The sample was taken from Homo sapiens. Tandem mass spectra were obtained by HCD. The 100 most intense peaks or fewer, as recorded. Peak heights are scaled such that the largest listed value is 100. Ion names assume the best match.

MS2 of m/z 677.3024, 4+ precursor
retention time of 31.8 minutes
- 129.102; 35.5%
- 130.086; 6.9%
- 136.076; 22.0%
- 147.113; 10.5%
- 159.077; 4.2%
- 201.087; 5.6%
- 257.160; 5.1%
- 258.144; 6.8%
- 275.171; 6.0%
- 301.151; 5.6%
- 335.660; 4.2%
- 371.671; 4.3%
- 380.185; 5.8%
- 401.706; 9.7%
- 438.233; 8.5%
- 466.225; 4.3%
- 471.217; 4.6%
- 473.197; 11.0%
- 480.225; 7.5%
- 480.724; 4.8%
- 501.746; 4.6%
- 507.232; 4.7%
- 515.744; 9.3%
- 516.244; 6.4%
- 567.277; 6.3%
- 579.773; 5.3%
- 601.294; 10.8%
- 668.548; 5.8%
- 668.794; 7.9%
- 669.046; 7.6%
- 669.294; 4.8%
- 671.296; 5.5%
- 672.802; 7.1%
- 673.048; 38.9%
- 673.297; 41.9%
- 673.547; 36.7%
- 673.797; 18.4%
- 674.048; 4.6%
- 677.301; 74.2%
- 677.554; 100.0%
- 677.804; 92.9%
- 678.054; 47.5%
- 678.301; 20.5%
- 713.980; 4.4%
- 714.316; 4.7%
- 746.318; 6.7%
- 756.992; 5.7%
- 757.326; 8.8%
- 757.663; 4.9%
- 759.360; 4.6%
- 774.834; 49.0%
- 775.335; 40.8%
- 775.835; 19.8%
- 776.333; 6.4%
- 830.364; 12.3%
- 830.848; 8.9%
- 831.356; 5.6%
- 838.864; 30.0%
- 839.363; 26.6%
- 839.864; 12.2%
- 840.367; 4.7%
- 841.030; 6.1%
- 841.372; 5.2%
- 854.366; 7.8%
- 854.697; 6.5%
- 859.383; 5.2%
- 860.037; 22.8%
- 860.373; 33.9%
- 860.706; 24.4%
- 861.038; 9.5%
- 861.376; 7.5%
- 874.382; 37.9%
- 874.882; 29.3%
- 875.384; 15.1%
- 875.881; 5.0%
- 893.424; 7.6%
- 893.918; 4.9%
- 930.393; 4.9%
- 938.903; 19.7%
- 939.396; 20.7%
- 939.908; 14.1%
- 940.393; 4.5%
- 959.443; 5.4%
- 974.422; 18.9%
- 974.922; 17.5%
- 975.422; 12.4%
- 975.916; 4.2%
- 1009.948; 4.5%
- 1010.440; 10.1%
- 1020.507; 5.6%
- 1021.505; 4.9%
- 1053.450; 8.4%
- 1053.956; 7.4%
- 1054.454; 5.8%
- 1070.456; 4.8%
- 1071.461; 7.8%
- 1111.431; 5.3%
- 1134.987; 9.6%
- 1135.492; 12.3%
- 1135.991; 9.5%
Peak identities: 147.113 (y1); 275.171 (y2); 438.233 (y3); 567.277 (y4); 859.383 (y6); 746.318 (y11(2+)); 774.834 (y12(2+)); 838.864 (y13(2+)); 874.382 (y14(2+)); 938.903 (y15(2+)); 974.422 (y16(2+)); 1009.948 (y17(2+)); 1053.450 (y18(2+)); 841.030 (y22(3+)); 860.037 (y23(3+)); 301.151 (b3); 473.197 (b5); 601.294 (b6); 759.360 (b8); 380.185 (b8(2+)); 959.443 (b10); 480.225 (b10(2+)); 515.744 (b11(2+)); 579.773 (b12(2+)); 1070.456 (b20(2+)); 713.980 (b20(3+)); 1134.987 (b21(2+)); 756.992 (b21(3+)); 129.102 (y1-H2O); 130.086 (y1-NH3); 257.160 (y2-H2O); 258.144 (y2-NH3); 930.393 (y15-NH3(2+)); 671.296 (b7-NH3); 335.660 (b7-H2O(2+)); 371.671 (b8-NH3(2+)); 471.217 (b10-H2O(2+)); 507.232 (b11-NH3(2+)); 672.802 (parent-H2O(4+)); 673.048 (parent-NH3(4+)); 677.301 (parent(4+)); 159.077 (int SA); 201.087 (int AE); 136.076 (Imm-Y); 480.724 (b10(2+)+i); 516.244 (b11(2+)+i); 673.297 (parent-NH3(4+)+i); 673.547 (parent-NH3(4+)+2i); 673.797 (parent-NH3(4+)+3i); 677.554 (parent(4+)+i); 677.804 (parent(4+)+2i); 678.054 (parent(4+)+3i); 714.316 (b20(3+)+i); 757.326 (b21(3+)+i); 757.663 (b21(3+)+2i); 775.335 (y12(2+)+i); 775.835 (y12(2+)+2i); 776.333 (y12(2+)+3i); 839.363 (y13(2+)+i); 839.864 (y13(2+)+2i); 840.367 (y13(2+)+3i); 860.373 (y23(3+)+i); 860.706 (y23(3+)+2i); 861.038 (y23(3+)+3i); 874.882 (y14(2+)+i); 875.384 (y14(2+)+2i); 875.881 (y14(2+)+3i); 974.922 (y16(2+)+i); 975.422 (y16(2+)+2i); 975.916 (y16(2+)+3i); 1053.956 (y18(2+)+i); 1054.454 (y18(2+)+2i); 1135.492 (b21(2+)+i); 1135.991 (b21(2+)+2i)
Interpretation: KGDGDKSAAEAQGMSREEYEEYQK [0.99]
Mods: none
Calculated monoisotopic mass: 2705.1875 Da
Precursor mass error: -2.6 ppm
Share of listed intensity explained: 85%
Taxon: Homo sapiens
Observed mass: 2705.180 Da